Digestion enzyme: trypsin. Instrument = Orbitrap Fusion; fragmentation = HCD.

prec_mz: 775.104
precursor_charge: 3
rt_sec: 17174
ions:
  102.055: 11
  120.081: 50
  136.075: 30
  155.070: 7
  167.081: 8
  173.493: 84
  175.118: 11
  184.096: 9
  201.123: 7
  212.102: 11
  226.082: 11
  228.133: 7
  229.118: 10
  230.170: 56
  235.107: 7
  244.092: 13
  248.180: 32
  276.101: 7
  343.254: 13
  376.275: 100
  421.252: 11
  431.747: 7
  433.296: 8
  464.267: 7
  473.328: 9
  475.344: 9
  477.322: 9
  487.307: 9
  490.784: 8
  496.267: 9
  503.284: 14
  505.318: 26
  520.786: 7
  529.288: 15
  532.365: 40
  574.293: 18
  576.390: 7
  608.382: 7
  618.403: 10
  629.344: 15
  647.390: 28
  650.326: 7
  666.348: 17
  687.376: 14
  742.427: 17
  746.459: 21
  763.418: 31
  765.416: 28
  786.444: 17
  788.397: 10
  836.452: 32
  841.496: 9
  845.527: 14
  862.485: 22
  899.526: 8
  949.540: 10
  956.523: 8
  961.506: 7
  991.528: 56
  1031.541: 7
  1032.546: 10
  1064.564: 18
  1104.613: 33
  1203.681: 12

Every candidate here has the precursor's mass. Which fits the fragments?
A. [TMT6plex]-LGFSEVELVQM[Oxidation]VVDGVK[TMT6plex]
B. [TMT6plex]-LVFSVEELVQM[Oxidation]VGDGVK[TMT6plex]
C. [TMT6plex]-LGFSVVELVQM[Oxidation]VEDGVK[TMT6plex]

The peptide is [TMT6plex]-LGFSEVELVQM[Oxidation]VVDGVK[TMT6plex] (A). The number of matched b and y ions is 12 for A, 5 for B and 5 for C.

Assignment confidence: very high, 98%
What each peak is:
102.055 → imm(E)
120.081 → imm(F)
230.170 → intact tag
343.254 → b1+
376.275 → y1+
475.344 → y2+
532.365 → y3+
647.390 → y4+
746.459 → y5+
763.418 → b5+
845.527 → y6+
862.485 → b6+
991.528 → b7+
1104.613 → b8+
1203.681 → b9+